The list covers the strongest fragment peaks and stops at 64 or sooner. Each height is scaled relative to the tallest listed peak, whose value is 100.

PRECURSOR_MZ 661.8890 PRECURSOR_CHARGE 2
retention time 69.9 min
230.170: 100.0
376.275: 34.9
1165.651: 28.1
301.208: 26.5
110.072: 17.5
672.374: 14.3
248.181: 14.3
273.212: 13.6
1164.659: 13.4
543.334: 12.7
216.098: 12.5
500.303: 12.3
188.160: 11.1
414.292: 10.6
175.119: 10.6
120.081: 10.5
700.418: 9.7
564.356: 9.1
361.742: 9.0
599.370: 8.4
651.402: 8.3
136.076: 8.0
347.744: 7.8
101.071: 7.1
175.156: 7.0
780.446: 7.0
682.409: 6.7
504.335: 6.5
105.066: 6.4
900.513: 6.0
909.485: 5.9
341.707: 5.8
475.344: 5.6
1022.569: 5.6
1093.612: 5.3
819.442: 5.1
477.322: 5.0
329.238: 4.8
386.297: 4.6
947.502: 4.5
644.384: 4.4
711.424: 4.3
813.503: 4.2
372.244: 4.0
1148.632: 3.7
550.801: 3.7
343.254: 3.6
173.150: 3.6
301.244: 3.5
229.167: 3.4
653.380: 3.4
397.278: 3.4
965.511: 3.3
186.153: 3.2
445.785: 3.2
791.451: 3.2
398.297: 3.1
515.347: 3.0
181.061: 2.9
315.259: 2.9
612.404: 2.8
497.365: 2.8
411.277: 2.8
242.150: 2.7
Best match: (+229.16)-ALEEFQK(+229.16) - 99%
Chemical formula: C55[13C]8H101N11[15N]2O17 | Precursor mass error: -1.0 ppm | Share of listed intensity explained: 49% | Bond coverage: 6 of 6 | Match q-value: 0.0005 | Neutral mass: 1321.763 Da | Order taken from the database: none
Labelled peaks:
* 230.17 = tag ion
* 376.28 = y1
* 301.21 = b1
* 672.37 = b4
* 273.21 = a1
* 543.33 = b3
* 414.29 = b2
* 120.08 = Imm-F
* 651.40 = y3
* 101.07 = Imm-Q
* 780.45 = y4
* 504.34 = y2
* 909.49 = y5
* 1022.57 = y6
* 819.44 = b5
* 386.30 = a2
* 947.50 = b6
* 644.38 = a4
* 653.38 = parent-NH3++
* 791.45 = a5

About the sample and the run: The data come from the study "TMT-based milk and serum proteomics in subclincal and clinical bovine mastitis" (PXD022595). Source species: Bos taurus. Experimental condition: material: serum. Digestion: trypsin. These spectra were measured on Q Exactive.